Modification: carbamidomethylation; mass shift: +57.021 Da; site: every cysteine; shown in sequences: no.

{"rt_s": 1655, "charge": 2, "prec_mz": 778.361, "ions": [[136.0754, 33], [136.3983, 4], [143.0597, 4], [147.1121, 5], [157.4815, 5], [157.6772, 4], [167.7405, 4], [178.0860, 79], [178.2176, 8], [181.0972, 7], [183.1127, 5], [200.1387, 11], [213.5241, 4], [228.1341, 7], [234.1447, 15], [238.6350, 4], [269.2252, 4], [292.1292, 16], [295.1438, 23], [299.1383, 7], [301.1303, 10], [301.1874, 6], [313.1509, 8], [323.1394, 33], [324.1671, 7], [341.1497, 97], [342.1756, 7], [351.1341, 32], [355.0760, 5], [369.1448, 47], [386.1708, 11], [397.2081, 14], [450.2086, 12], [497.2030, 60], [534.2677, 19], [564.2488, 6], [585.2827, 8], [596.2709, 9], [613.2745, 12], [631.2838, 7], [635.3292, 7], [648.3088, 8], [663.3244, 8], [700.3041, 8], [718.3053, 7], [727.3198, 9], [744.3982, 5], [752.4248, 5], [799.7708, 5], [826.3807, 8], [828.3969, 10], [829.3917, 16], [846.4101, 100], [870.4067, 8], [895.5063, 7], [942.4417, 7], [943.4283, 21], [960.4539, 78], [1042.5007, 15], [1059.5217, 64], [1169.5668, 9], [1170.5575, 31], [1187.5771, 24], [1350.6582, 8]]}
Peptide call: [+42.0106]-YYQVNPTNHYSK
Est. probability: 0.85
Chemical formula: C71H98N18O22 | Theoretical neutral mass: 1554.7103 Da | Cleavages seen: 9 of 11 | Protein: Beta-1,3-glucanase-like protein Glycoside hydrolase family 64 (Fjoh_4176, A5FC90) | Species: Flavobacterium johnsoniae | Observed mass: 1554.707 Da | Order not fixed by the main ion series: Y1-Y2, P6-T7
Identified fragments:
imm. Y: 136.0754
y(1): 147.1121
a(1): 178.0860
internal-QV-28: 200.1387
internal-QV: 228.1341
y(2): 234.1447
internal-YQ: 292.1292
internal-HY: 301.1303
internal-NPT: 313.1509
a(2): 341.1497
internal-QVN: 342.1756
b(2)-18: 351.1341
b(2): 369.1448
y(3): 397.2081
internal-PTNH: 450.2086
b(3): 497.2030
y(4): 534.2677
y(10)-18^2+: 585.2827
b(4): 596.2709
internal-PTNHY: 613.2745
y(5)-17: 631.2838
y(5): 648.3088
internal-PTNHYS: 700.3041
y(7)-18: 828.3969
y(7)-17: 829.3917
y(7): 846.4101
y(8)-18: 942.4417
y(8)-17: 943.4283
y(8): 960.4539
y(9)-17: 1042.5007
y(9): 1059.5217
y(10)-18: 1169.5668
y(10)-17: 1170.5575
y(10): 1187.5771

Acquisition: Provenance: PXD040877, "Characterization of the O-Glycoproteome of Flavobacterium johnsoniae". Organism: Flavobacterium johnsoniae UW101. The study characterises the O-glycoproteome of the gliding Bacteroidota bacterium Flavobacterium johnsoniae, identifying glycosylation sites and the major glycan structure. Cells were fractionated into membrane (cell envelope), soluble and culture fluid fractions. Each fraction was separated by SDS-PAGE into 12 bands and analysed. Conditions of this sample: strain: UW101; extract: SDS-PAGE gel bands, trypsin digest. The proteins had been digested by trypsin. Measured on Orbitrap Fusion Lumos.